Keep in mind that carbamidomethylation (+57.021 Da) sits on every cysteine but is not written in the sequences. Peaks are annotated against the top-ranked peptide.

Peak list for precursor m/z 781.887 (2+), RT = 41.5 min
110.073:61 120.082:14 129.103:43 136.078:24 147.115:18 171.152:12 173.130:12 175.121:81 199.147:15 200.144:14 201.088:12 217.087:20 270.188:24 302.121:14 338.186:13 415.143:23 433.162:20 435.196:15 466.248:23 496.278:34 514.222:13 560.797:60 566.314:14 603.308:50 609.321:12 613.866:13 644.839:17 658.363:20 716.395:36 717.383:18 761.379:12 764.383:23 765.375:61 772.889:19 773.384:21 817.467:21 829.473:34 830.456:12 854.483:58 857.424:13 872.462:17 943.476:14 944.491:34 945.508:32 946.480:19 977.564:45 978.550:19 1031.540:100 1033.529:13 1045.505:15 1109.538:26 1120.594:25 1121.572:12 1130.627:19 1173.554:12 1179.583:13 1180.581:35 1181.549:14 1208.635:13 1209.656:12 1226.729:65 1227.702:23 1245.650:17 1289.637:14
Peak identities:
y1 +R	175.121
y2 +Y	338.186
y3 +Q	466.248
y4 +H	603.308
y5 +L	716.395
y6 +L	829.473
y8 +SD	1031.540
b2 +ES	217.087
b4 +TD	433.162
b5-H2O	514.222
imm(H)	110.073
imm(Y)	136.078
Rank 1: ESTDVSDLLHQYR (99%)
Modifications: none; Matched intensity: 29%; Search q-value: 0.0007; Species: Homo sapiens; Specificity: one end was not made by the enzyme; Order not fixed by the main ion series: E1-S2, T3-D4, S6-D7

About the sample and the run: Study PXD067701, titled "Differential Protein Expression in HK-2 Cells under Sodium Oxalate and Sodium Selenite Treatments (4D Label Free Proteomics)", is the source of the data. Sample organism: Homo sapiens. Human proximal tubular HK-2 cells were exposed to sodium oxalate (with sodium selenite also studied) to investigate oxalate-induced injury and ferroptosis by label-free proteomics. These runs hold untreated HK-2 cells and sodium oxalate-treated cells, three replicates each. The sample: strain: HK-2; material: cells. Digestion of the proteins employed trypsin. Instrument: Q Exactive, HCD.